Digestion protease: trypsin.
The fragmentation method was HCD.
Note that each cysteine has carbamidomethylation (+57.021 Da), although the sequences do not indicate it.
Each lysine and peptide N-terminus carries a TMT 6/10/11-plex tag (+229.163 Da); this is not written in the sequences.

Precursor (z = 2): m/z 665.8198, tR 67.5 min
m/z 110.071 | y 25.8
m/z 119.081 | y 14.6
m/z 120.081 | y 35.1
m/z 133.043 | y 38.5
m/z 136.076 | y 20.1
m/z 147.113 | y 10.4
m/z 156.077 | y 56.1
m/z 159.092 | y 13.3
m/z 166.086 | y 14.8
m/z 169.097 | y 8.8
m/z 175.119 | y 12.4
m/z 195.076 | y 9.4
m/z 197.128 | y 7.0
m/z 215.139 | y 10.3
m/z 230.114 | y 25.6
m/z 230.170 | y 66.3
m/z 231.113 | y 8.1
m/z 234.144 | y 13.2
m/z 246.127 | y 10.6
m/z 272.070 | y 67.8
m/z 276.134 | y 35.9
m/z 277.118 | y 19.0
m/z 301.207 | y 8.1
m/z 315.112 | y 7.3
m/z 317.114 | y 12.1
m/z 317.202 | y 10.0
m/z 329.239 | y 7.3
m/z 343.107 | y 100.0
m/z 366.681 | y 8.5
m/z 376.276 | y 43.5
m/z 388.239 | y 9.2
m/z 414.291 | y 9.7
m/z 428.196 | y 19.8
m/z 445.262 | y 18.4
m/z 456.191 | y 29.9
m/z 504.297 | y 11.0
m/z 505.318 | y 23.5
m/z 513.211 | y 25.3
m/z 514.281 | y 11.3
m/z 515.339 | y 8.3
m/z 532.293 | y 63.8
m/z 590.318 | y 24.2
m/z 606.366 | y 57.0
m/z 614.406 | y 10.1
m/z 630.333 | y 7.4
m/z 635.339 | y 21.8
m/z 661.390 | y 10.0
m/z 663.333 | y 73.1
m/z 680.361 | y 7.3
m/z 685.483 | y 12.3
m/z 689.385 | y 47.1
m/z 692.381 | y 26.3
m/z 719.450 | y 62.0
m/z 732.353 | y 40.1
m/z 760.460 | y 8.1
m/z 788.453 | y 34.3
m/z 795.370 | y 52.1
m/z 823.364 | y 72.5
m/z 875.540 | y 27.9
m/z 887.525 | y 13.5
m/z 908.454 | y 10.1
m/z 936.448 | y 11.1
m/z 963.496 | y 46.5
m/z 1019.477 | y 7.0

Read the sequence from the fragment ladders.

A neutral mass of 1329.625 Da follows from the precursor at m/z 665.8198 with charge 2+.

b series from the N-terminal end, starting value H+ (1.007):
b1 317.202: +316.195 = S with the terminal +229.16
b2 388.239: +71.037 = A
b3 445.262: +57.023 = G
b4 532.293: +87.031 = S
b5 663.333: +131.040 = M
b6 823.364: +160.031 = C(+57.02)
b7 936.448: +113.084 = L/I
Spacing between the final b ion and MH+ minus water: 376.17 = a gap of unknown composition

Result: SAGSMCL<376.17>, incomplete where a mass is shown. L = Leu or Ile.

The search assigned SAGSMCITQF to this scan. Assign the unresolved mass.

- TQF: calculated 376.175, observed 376.17
Its calculated mass is 1329.626 Da, and the precursor gives 1329.625.

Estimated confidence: 0.99
What each peak is: 166.086 y1 | 317.202 b1 | 388.239 b2 | 445.262 b3 | 532.293 b4 | 663.333 b5 | 823.364 b6 | 936.448 b7 | 276.134 y2-H2O | 277.118 y2-NH3 | 514.281 b4-H2O | 1019.477 b8-H2O | 504.297 a4 | 635.339 a5 | 795.370 a6 | 908.454 a7 | 120.081 F immonium | 133.043 C(cam) immonium | 230.170 cleaved tag